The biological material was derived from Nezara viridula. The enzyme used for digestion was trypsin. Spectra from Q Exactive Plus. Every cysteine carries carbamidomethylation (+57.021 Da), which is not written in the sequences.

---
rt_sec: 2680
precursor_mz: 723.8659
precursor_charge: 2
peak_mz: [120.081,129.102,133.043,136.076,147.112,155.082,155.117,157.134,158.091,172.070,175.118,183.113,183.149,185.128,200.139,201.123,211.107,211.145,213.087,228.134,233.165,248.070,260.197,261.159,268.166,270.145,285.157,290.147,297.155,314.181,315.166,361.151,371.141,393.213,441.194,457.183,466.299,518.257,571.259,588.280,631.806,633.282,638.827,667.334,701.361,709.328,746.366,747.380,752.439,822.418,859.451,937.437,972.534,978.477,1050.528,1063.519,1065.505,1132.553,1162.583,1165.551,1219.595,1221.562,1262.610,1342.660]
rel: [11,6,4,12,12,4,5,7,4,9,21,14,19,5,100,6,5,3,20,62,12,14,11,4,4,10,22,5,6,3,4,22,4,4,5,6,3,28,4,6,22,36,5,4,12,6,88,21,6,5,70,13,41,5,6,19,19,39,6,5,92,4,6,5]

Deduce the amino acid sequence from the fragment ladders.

The precursor at m/z 723.8659, charge 2+, has a neutral mass of 1445.717 Da.

Take water plus a proton (19.018) as the start and read the y series from the C-terminus:
y1 175.118: +156.100 = R
y2 290.147: +115.029 = D
y4 518.257: +228.110 = a gap that fits D + L/I, or E + V, or M + P (order open)
y5 633.282: +115.025 = D
y6 746.366: +113.084 = L/I
y7 859.451: +113.085 = L/I
y8 972.534: +113.083 = L/I
y10 1219.595: +247.061 = a gap that fits C(+57.02) + S (order open)
Interval from the last y ion to the full peptide (MH+): 227.13 = a gap that fits A + R, or L/I + N, or Q + V (order open)

b ladder, starting at 1.007 for a proton, read from the N-terminus:
b2 228.134: +227.127 = a gap that fits A + R, or L/I + N, or Q + V (order open)
b3 315.166: +87.032 = S
b5 588.280: +273.114 = a gap that fits C(+57.02) + L/I, or S + W (order open)
b6 701.361: +113.081 = L/I

Given the precursor mass, the b ion at 315.166 and the y ion at 972.534 break bonds that are 160.03 apart: C(+57.02)

Combined: <gap 227.127>SCLLLD<gap 228.110>DR. These steps give only the mass of each gap. Each L may be isoleucine.

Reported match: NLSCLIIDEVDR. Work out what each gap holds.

The gap of 227.127 is NL, calculated 227.127.
The gap of 228.110 is EV, calculated 228.111.
The peptide's calculated mass is 1445.718 Da.

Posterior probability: 0.99
Fragment ions:
y1 175.118
y2 290.147
y4 518.257
y5 633.282
y6 746.366
y7 859.451
y8 972.534
y10 1219.595
b2 228.134
b3 315.166
b5 588.280
b6 701.361
y1-NH3 158.091
b2-NH3 211.107
b3-H2O 297.155
b4-H2O 457.183
a2 200.139
internal LS-H2O 183.113
internal LS 201.123
internal SC 248.070
internal LSC 361.151
C(cam) immonium 133.043